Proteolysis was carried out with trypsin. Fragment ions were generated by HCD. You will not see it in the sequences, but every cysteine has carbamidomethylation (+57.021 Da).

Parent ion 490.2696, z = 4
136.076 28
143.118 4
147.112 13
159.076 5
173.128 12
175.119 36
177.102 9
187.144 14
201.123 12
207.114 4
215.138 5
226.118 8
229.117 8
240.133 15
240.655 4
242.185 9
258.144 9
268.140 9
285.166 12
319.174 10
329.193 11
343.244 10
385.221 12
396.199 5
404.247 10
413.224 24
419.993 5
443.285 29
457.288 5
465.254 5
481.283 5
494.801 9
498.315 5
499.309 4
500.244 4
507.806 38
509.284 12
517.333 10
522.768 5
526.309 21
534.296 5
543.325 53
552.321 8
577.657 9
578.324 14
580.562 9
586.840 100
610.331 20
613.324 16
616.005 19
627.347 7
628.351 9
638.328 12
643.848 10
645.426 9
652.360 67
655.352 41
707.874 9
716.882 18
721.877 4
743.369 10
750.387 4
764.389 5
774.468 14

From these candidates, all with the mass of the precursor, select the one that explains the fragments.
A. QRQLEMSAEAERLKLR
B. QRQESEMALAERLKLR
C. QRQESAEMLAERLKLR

Option A.

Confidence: confident, 99%
Peak identities:
- 586.840: y10^2
- 652.360: y11^2
- 543.325: y9^2
- 655.352: b5
- 507.806: y8^2
- 175.119: y1
- 443.285: y7^2
- 413.224: b3
- 526.309: b4
- 716.882: y12^2
- 578.324: y10-NH3^2
- 285.166: b2
- 638.328: b5-NH3
- 509.284: b4-NH3
- 343.244: y5^2
- 643.848: y11-NH3^2
- 319.174: b5-H2O^2
- 268.140: b2-NH3
- 707.874: y12-H2O^2
- 242.185: internal LK
- 396.199: b3-NH3
- 159.076: internal SA
- 498.315: a4
- 207.114: b3^2